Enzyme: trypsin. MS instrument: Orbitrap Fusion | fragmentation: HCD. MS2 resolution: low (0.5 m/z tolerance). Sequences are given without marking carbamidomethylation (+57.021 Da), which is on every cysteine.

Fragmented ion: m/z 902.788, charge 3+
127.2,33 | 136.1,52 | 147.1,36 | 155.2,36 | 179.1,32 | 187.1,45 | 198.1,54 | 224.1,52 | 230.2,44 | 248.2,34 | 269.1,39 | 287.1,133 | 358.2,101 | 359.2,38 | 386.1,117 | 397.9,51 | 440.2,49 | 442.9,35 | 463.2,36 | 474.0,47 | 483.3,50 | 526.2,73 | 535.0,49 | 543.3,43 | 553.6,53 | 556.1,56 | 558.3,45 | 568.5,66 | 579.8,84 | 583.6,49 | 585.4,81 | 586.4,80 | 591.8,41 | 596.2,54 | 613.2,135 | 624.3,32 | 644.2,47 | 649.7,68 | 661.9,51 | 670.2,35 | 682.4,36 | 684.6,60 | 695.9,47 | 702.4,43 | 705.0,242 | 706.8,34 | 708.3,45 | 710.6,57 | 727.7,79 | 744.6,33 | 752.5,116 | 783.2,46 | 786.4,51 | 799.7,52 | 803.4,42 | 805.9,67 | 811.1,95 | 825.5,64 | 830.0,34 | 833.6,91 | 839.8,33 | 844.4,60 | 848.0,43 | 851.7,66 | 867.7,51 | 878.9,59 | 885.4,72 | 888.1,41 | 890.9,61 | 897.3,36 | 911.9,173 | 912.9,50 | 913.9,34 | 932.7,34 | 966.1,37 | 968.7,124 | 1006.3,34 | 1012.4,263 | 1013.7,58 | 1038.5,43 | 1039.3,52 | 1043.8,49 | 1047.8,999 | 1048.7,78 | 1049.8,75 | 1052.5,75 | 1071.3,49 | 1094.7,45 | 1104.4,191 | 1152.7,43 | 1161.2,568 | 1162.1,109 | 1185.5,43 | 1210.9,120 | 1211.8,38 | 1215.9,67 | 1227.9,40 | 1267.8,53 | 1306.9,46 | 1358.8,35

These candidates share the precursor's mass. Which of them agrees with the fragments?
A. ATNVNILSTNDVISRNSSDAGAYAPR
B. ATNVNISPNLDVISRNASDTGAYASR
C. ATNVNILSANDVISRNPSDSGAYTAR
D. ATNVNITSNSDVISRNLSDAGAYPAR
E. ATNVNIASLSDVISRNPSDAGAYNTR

E, ATNVNIASLSDVISRNPSDAGAYNTR.

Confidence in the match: 99%
Ion assignments:
imm Y: 136.1
b3-H2O: 269.1
b3: 287.1
a4: 358.2
b4: 386.1
a6: 585.4
b6: 613.2
y5: 624.3
y13 2+: 705.0
y7: 752.5
y15 2+: 811.1
y18 2+: 968.7
y19 2+: 1012.4
y20 2+: 1047.8
y21 2+: 1104.4
y22 2+: 1161.2
b12: 1185.5
y23 2+: 1210.9